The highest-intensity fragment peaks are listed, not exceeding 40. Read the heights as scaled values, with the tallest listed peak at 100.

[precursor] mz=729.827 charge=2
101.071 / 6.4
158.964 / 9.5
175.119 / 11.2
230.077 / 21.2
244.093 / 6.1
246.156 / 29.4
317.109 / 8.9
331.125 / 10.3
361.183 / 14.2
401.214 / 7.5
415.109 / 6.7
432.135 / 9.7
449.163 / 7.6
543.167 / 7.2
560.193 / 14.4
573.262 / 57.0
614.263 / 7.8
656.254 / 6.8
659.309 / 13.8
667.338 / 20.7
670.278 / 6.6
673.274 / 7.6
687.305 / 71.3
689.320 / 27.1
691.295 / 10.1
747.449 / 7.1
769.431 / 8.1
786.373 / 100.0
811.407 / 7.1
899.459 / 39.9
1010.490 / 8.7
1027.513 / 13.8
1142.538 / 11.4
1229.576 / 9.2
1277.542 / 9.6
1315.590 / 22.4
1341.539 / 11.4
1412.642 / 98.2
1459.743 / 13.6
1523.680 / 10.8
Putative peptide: DNSDQIVNPDDAR
Conf.: 99%
Chemical formula: C57H91N19O26 | Explained intensity: 62% | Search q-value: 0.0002 | From protein: dolichyl-phosphooligosaccharide-protein glycotransferase (NVIE_025270, A0A060HUN4) | Position in protein: 900-912 | Organism: Nitrososphaera viennensis | Order not shown by the fragments: D1-N2, P9-D10
Labelled peaks: y1 = 175.119 | y2 = 246.156 | y3 = 361.183 | y5 = 573.262 | y6 = 687.305 | y7 = 786.373 | y8 = 899.459 | y9 = 1027.513 | y10 = 1142.538 | y11 = 1229.576 | b2 = 230.077 | b3 = 317.109 | b4 = 432.135 | b5 = 560.193 | b6 = 673.274 | y6-NH3 = 670.278 | y9-NH3 = 1010.490 | b4-NH3 = 415.109 | b5-NH3 = 543.167 | b6-NH3 = 656.254 | int. DQ = 244.093 | int. SDQ = 331.125 | immonium Q = 101.071

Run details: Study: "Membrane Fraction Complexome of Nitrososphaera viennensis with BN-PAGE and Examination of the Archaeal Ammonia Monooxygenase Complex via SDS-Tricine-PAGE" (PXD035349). Source species: Nitrososphaera viennensis EN76. Recorded for this sample: strain: EN76; material: membrane fraction; medium: freshwater medium with ammonium chloride and pyruvate; setting: continuous bioreactor culture; extract: n-dodecyl-beta-D-maltoside solubilised membrane proteins, gel bands. Digestion was done with trypsin. Spectra were acquired on Q Exactive HF. Multiply charged fragments may be listed at their singly charged m/z, since the data were charge-deconvoluted.